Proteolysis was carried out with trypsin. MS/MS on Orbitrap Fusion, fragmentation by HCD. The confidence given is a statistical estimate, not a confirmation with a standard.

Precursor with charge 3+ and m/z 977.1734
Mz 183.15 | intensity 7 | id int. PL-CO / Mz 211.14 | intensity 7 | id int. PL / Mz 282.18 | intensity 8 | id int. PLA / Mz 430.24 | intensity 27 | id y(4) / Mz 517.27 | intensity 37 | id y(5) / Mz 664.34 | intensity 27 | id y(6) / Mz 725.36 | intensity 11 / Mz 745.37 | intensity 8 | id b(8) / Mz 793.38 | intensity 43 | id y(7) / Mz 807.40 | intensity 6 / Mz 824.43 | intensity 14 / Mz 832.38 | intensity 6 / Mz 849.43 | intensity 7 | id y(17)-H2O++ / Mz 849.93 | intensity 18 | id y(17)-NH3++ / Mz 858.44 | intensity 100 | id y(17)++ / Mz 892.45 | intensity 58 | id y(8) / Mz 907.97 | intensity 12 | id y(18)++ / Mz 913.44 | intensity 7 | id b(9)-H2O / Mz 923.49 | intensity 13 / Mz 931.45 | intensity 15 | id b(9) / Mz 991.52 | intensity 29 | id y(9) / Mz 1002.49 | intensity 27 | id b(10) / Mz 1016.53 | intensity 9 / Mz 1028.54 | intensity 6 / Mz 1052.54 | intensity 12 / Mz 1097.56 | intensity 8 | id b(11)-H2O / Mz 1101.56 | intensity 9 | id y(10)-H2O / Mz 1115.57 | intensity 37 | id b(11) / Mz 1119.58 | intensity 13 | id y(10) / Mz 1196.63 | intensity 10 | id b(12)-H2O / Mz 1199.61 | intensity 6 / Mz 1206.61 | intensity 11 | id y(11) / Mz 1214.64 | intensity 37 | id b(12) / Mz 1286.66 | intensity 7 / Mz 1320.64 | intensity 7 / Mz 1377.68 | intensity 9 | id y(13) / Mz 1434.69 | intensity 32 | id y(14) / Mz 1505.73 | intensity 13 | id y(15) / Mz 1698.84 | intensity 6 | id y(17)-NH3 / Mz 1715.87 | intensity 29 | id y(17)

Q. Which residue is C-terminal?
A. R (arginine).

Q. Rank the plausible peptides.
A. LAVSSTGEWALVPLAGGNSQVVEFSPTGR
Confidence: secure

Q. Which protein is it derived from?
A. Lipoprotein LpqB (FEAC_19450, A0A0D8FST7), residues 294 to 322.

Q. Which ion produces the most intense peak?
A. Assignment for m/z 858.44: y(17)++, i.e. the last 17 residues (PLAGGNSQVVEFSPTGR), charge 2+.